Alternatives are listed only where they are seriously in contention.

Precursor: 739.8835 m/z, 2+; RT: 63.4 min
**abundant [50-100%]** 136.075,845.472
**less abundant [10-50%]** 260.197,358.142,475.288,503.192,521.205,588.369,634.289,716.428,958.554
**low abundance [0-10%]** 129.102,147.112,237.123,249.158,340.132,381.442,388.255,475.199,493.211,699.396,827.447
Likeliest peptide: C[Pyro-carbamidomethyl]LTYLEQLSQLK
Chance of being right: 70%
Alternative assignments: none close
Labelled peaks: 147.112 [y1]; 260.197 [y2]; 388.255 [y3]; 475.288 [y4]; 588.369 [y5]; 716.428 [y6]; 845.472 [y7]; 958.554 [y8]; 358.142 [b3]; 521.205 [b4]; 634.289 [b5]; 129.102 [y1-H2O]; 699.396 [y6-NH3]; 340.132 [b3-H2O]; 503.192 [b4-H2O]; 493.211 [a4]; 136.075 [immonium Y]

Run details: Source organism: Nezara viridula. The sample: material: salivary glands; sex and stage: mature female; extract: soluble protein extract, trypsin digest. The digest was prepared with trypsin. Measurements were performed with Q Exactive Plus as the instrument.